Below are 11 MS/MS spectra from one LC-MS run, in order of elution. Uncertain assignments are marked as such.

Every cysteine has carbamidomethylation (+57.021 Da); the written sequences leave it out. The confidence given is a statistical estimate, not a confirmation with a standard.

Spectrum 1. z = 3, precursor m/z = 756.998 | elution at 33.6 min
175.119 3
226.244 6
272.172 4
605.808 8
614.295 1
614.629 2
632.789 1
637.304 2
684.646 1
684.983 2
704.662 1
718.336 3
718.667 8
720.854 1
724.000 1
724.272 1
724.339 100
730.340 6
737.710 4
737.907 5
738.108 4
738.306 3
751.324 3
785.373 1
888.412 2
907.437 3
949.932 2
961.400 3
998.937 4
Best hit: FNS[Phospho]RDETEFRPSPAHNER (confidence 90%)
Fragment annotation: 724.339 precursor-H3PO4+++, 605.808 y10++, 175.119 y1, 907.437 y8, 751.324 precursor-NH3+++, 961.400 b8-H3PO4, 614.629 y15+++ isotope, 720.854 y12++, 614.295 y15+++, 632.789 b10-H3PO4++, 785.373 y13++

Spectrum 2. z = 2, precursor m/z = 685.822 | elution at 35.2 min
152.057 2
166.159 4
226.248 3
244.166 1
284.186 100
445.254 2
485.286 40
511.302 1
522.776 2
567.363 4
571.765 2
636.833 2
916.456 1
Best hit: VEKS[Phospho]GGEVNFPK (confidence 90%)
Fragment annotation: 636.833 precursor-H3PO4++, 571.765 y10++, 522.776 y10-H3PO4++, 916.456 y9-H3PO4, 244.166 y2

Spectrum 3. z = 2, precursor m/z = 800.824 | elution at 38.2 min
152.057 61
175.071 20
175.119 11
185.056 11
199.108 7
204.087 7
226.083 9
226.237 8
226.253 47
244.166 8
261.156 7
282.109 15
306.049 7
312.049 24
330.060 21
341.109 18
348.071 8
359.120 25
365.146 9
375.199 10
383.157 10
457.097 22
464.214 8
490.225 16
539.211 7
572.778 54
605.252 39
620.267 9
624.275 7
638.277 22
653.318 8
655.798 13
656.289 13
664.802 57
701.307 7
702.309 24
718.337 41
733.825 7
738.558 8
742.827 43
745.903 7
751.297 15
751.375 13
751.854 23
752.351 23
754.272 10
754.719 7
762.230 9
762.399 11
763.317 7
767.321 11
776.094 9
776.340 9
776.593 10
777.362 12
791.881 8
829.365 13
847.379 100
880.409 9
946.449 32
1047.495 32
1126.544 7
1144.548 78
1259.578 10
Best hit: SSS[Phospho]DPTVEIDDNNK (confidence 95%)
Fragment annotation: 847.379 y7, 1144.548 y10, 664.802 y12-H3PO4++, 572.778 y10++, 718.337 y6, 605.252 y5, 946.449 y8, 1047.495 y9, 359.120 b4-H3PO4, 457.097 b4, 175.071 b2, 490.225 y4, 656.289 b7-H3PO4, 829.365 y7-H2O, 375.199 y3, 754.272 b7, 1259.578 y11, 1126.544 y10-H2O, 701.307 y6-NH3, 199.108 internal PT, 261.156 y2

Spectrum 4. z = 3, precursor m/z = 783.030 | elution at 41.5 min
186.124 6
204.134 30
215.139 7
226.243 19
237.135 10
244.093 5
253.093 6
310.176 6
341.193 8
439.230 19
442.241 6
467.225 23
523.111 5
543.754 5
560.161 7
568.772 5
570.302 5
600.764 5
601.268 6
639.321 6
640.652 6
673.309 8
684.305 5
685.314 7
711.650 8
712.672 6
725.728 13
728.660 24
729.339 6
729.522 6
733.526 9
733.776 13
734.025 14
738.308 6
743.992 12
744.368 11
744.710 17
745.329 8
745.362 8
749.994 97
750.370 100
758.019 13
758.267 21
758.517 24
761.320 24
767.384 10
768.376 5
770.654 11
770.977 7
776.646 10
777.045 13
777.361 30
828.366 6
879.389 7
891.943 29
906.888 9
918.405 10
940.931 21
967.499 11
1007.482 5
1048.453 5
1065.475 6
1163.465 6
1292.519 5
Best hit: ITDHPEADKFQSLQS[Phospho]QTHGK (confidence 95%)
Fragment annotation: 750.370 precursor-H3PO4+++, 204.134 y2, 777.361 precursor-NH3+++, 891.943 y16-H3PO4++, 467.225 b4, 940.931 y16++, 439.230 a4, 967.499 y9-H3PO4, 767.384 y7-H3PO4, 673.309 y17+++, 341.193 y3, 745.329 y19+++, 711.650 y18+++, 215.139 b2, 879.389 b8, 1065.475 y9, 442.241 y4, 639.321 y6-H3PO4, 186.124 y2-H2O, 1007.482 b9, 1048.453 y9-NH3, 568.772 b10-H2O++, 570.302 y5

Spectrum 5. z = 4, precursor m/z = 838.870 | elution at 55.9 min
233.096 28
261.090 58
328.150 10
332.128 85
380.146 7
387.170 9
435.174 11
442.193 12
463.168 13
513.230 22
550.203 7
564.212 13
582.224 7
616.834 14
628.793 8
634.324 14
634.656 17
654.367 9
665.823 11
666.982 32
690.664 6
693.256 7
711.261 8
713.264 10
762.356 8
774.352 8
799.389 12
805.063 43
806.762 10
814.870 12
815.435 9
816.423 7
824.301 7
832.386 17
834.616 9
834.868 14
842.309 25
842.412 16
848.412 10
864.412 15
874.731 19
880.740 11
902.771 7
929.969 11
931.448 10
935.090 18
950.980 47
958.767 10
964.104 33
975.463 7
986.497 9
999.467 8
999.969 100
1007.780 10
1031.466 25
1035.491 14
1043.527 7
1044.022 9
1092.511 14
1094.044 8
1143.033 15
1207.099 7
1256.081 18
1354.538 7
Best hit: MEAMSYEPETNAPSSPYHPAGNRT[Phospho]PERPR (confidence 90%)
Fragment annotation: 999.969 y17++, 332.128 b3, 261.090 b2, 950.980 y17-H3PO4++, 964.104 y25+++, 666.982 y17+++, 233.096 a2, 842.309 b7, 1031.466 y27+++, 513.230 internal PETNA, 1256.081 y22++, 935.090 y24+++, 1143.033 y20++, 864.412 y14++, 834.868 precursor-NH3++++ isotope, 616.834 y11-H3PO4++, 1092.511 y19++, 1035.491 y18++, 463.168 b4, 442.193 internal PETN, 435.174 a4, 665.823 y11++, 880.740 y23+++, 713.264 b6, 1007.780 y26+++, 328.150 internal PET, 654.367 y5, 1044.022 y19-H3PO4++ isotope, 834.616 precursor-NH3++++, 986.497 y18-H3PO4++, 762.356 y20+++, 1094.044 y20-H3PO4++, 1207.099 y22-H3PO4++, 1354.538 b12, 550.203 b5, 380.146 internal SYE, 1043.527 y19-H3PO4++, 824.301 b7-H2O, 690.664 y18+++

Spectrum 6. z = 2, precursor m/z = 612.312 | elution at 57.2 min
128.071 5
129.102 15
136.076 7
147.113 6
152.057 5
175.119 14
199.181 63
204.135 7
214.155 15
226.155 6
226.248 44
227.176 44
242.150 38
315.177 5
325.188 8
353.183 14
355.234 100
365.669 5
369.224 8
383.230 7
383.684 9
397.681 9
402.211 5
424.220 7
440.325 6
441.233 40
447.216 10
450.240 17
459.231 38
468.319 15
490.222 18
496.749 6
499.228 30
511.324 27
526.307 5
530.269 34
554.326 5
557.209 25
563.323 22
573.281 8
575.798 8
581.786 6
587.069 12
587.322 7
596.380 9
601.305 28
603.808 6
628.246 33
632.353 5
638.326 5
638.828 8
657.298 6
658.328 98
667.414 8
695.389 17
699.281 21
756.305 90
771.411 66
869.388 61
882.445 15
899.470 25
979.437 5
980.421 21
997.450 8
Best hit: LLQLGAAGSAS[Phospho]R (confidence 80%); alternatively LLQLGAAGS[Phospho]ASR (confidence 15%)
Fragment annotation, assuming the first: 355.234 b3, 658.328 y8-H3PO4, 756.305 y8, 771.411 y9-H3PO4, 199.181 a2, 869.388 y9, 227.176 b2, 459.231 y5-H3PO4, 242.150 internal LQ, 530.269 y6-H3PO4, 628.246 y6, 499.228 y10++, 601.305 y7-H3PO4, 557.209 y5, 899.470 y10-H3PO4, 563.323 precursor-H3PO4++, 980.421 y10-NH3, 699.281 y7, 490.222 y10-H2O++, 450.240 y10-H3PO4++, 214.155 internal LQ-CO, 468.319 b4, 175.119 y1, 596.380 b6, 667.414 b7, 997.450 y10, 440.325 a4, 402.211 y4-H3PO4, 979.437 y10-H2O, 315.177 y3-H3PO4

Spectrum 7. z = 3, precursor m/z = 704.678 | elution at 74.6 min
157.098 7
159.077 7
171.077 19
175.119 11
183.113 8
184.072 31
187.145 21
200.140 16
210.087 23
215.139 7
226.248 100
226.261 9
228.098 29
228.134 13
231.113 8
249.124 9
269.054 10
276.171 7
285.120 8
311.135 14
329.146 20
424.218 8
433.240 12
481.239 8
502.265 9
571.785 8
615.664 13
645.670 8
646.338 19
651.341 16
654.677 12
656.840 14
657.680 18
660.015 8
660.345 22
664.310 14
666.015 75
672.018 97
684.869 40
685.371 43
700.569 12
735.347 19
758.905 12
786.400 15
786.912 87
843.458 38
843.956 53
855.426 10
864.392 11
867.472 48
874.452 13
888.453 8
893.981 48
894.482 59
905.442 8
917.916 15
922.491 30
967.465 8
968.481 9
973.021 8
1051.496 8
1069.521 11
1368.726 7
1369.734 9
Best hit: S[Phospho]TGTIGFPEFKPTRPGPDK (confidence 85%); alternatively ST[Phospho]GTIGFPEFKPTRPGPDK (confidence 5%)
Fragment annotation, assuming the first: 672.018 precursor-H3PO4+++, 786.912 y14++, 894.482 y16++ isotope, 843.956 y15++ isotope, 867.472 y8, 893.981 y16++, 685.371 y12++ isotope, 684.869 y12++, 843.458 y15++, 922.491 y17++, 228.098 b3-H3PO4, 329.146 b4-H3PO4, 171.077 b2-H3PO4, 269.054 b2, 1369.734 y12 isotope, 502.265 internal PEFK, 973.021 y18++, 1368.726 y12

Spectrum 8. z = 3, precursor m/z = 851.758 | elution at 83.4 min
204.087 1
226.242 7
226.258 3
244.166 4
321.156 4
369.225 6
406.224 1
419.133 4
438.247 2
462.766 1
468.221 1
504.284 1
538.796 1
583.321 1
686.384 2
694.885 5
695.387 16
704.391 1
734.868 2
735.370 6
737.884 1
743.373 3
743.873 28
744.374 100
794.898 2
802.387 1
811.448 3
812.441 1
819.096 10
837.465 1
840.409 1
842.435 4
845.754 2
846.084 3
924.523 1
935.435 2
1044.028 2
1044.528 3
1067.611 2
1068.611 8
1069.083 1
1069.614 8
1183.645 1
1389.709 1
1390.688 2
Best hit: QRAEALAALTSAFNSSPSSKS[Phospho]PPR (confidence 80%); alternatively something unlisted (confidence 20%)
Fragment annotation: 819.096 precursor-H3PO4+++, 369.225 y3, 1044.528 b21-H3PO4++ isotope, 846.084 precursor-NH3+++, 811.448 b8, 1044.028 b21-H3PO4++, 935.435 y8, 438.247 y4-H3PO4, 845.754 precursor-H2O+++, 462.766 b9++, 837.465 y8-H3PO4, 583.321 b12-H2O++, 1183.645 b12, 468.221 y8++, 504.284 b10-H2O++, 924.523 b9, 406.224 b8++

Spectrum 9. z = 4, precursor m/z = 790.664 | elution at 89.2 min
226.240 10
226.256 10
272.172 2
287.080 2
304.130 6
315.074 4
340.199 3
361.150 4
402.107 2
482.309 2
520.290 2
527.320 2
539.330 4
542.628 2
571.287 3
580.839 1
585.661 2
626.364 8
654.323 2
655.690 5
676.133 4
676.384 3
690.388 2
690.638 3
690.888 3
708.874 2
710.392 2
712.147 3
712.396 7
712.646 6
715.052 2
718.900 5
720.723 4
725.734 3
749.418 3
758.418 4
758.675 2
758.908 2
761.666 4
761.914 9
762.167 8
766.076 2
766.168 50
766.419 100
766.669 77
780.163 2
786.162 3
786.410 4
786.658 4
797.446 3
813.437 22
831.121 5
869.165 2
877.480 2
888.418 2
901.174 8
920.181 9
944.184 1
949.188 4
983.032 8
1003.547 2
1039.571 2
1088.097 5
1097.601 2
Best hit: S[Phospho]FSGPLTSKPLPNKPLSTTSHLYSGPIPR (confidence 80%); alternatively SFS[Phospho]GPLTSKPLPNKPLSTTSHLYSGPIPR (confidence 20%)
Fragment annotation, assuming the first: 766.419 precursor-H3PO4++++ isotope, 766.669 precursor-H3PO4++++ 2nd isotope, 766.168 precursor-H3PO4++++, 813.437 y15++, 920.181 y26+++, 901.174 y25+++, 626.364 y6, 983.032 y18++, 712.396 y27++++ isotope, 304.130 b3-H3PO4, 712.646 y27++++ 2nd isotope, 718.900 b14-H3PO4++, 1088.097 y20++, 655.690 y18+++, 831.121 y23+++, 539.330 y5, 315.074 b2, 361.150 b4-H3PO4, 786.410 precursor-NH3++++, 786.658 precursor-NH3++++ isotope, 949.188 y27+++, 690.638 y26++++ isotope, 712.147 y27++++, 797.446 y22+++, 340.199 internal PNK, 690.888 y26++++ 2nd isotope, 725.734 y20+++, 786.162 precursor-H2O++++, 571.287 b6-H3PO4, 690.388 y26++++, 1039.571 y9, 542.628 y15+++, 520.290 y9++, 272.172 y2, 402.107 b3, 287.080 a2, 482.309 y4, 1097.601 b11-H3PO4, 527.320 internal PLTSK, 877.480 y16++

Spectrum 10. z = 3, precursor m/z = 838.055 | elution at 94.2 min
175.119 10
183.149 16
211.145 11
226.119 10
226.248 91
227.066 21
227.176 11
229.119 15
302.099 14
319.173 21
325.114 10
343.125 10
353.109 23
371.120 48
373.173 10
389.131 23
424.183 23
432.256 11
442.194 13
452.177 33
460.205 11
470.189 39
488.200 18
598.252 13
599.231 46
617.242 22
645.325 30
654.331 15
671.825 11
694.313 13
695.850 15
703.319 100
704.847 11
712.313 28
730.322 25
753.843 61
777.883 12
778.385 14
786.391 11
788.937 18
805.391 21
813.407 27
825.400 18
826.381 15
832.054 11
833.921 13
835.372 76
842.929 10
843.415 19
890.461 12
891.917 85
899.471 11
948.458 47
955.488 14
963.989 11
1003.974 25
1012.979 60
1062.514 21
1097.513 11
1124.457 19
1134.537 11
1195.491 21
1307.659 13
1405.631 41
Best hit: EDGSVEILYTPIAGSS[Phospho]PM[Oxidation]HISGR (confidence 75%); alternatively EDGSVEILYTPIAGS[Phospho]SPM[Oxidation]HISGR (confidence 20%)
Fragment annotation, assuming the first: 703.319 y13++, 891.917 y16++, 835.372 y15++, 753.843 y14++, 1012.979 y18++, 371.120 b4-H2O, 948.458 y17++, 599.231 b6-H2O, 1405.631 y13, 470.189 b5-H2O, 712.313 b7-H2O, 813.407 y7, 730.322 b7, 1003.974 y18-H2O++, 389.131 b4, 617.242 b6, 227.066 b2-H2O, 319.173 y3, 1062.514 y19++, 1195.491 y11, 805.391 precursor-H3PO4+++, 843.415 b8, 1124.457 y10, 488.200 b5, 825.400 b8-H2O, 183.149 internal PI-CO, 654.331 y13-H3PO4++, 229.119 internal VE, 302.099 b3, 694.313 y13-H2O++, 598.252 y11++, 1307.659 y13-H3PO4, 1134.537 y21++, 832.054 precursor-H2O+++, 786.391 y15-H3PO4++, 899.471 y17-H3PO4++, 704.847 y14-H3PO4++, 460.205 a5, 227.176 internal IL, 963.989 y18-H3PO4++, 211.145 internal PI, 432.256 y4, 373.173 internal GSVE, 842.929 y16-H3PO4++, 175.119 y1

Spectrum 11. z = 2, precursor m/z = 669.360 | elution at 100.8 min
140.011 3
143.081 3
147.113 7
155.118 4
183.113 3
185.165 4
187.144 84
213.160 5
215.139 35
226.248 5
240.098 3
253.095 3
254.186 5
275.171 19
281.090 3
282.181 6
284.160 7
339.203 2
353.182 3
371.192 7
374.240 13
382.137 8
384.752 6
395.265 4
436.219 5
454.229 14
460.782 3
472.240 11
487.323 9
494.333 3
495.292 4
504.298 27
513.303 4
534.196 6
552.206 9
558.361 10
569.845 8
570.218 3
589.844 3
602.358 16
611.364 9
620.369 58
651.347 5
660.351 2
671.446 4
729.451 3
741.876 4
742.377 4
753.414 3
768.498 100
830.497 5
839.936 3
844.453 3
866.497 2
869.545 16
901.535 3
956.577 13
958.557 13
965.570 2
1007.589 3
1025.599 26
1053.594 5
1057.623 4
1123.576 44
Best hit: TLS[Phospho]STPLALVGAK (confidence 99%)
Fragment annotation: 768.498 y8, 187.144 a2, 620.369 precursor-H3PO4++, 1123.576 y11, 215.139 b2, 1025.599 y11-H3PO4, 275.171 y3, 869.545 y9, 956.577 y10, 374.240 y4, 472.240 b5-H3PO4, 558.361 y6, 487.323 y5, 552.206 b5-H2O, 382.137 b3, 569.845 y12-H3PO4++, 284.160 b3-H3PO4, 371.192 b4-H3PO4, 147.113 y1, 282.181 internal PLA, 384.752 y8++, 213.160 internal LV, 513.303 y11-H3PO4++, 185.165 internal LV-CO, 395.265 internal PLAL, 671.446 y7, 753.414 b8-H3PO4, 494.333 internal PLALV, 281.090 internal LS[Phospho], 570.218 b5, 253.095 internal LS[Phospho]-CO, 866.497 b9-H3PO4, 660.351 precursor-H2O++, 965.570 b10-H3PO4

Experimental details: The sample originates from Arabidopsis thaliana. The study tracks how the Arabidopsis phosphoproteome responds to abscisic acid over time in shoots and roots. Two-week-old wild-type Col-0 seedlings were treated with 50 µM ABA for 0, 15, 30 and 90 min, with three independent biological replicates per condition. Sample details: strain: Col-0; genotype: wild type; material: shoot; treatment: abscisic acid (ABA); dose: 50 µM; time: 90 min; extract: phosphopeptide enrichment (HAMMOC). The proteins had been digested by trypsin. Instrument and fragmentation method: Q Exactive, HCD.